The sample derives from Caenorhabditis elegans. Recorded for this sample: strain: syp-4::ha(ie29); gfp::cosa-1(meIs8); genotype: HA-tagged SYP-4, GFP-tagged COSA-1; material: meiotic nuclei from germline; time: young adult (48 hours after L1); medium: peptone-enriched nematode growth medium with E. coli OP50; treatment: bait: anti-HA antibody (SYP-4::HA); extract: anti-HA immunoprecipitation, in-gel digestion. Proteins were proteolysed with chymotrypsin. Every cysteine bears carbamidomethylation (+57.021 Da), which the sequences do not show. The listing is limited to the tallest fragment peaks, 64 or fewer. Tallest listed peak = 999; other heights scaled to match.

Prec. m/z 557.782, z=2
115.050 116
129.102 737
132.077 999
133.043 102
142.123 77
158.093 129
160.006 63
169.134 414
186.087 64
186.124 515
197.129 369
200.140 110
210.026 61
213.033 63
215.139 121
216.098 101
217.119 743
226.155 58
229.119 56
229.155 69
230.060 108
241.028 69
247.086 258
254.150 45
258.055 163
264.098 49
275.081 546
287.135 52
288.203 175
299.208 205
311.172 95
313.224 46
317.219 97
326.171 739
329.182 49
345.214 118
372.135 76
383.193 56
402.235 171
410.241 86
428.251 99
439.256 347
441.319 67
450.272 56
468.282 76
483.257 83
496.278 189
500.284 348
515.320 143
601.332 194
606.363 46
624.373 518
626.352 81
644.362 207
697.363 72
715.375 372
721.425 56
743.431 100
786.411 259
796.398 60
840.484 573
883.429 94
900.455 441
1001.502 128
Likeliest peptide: NCPVELGKPT
Confidence: 0.99
Formula: C47H79N13O16S
Backbone bonds with an ion: 7 of 9
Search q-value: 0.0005
From protein: Elongation factor G, mitochondrial (gfm-1, Q9XV52)
Location: 510-519
Precursor neutral mass: 1113.549 Da
Termini: one end was not made by the enzyme
Peak identities: 217.12 is y2+ +PT, 345.21 is y3+ +K, 402.24 is y4+ +G, 515.32 is y5+ +L, 644.36 is y6+ +E, 743.43 is y7+ +V, 840.48 is y8+ +P, 275.08 is b2+ +NC, 372.14 is b3+ +P, 626.35 is y6-H2O+, 258.06 is b2-NH3+, 247.09 is a2+, 299.21 is int LGK, 326.17 is int PVE, 428.25 is int ELGK, 439.26 is int PVEL, 496.28 is int PVELG, 624.37 is int PVELGK, 133.04 is C(cam) immonium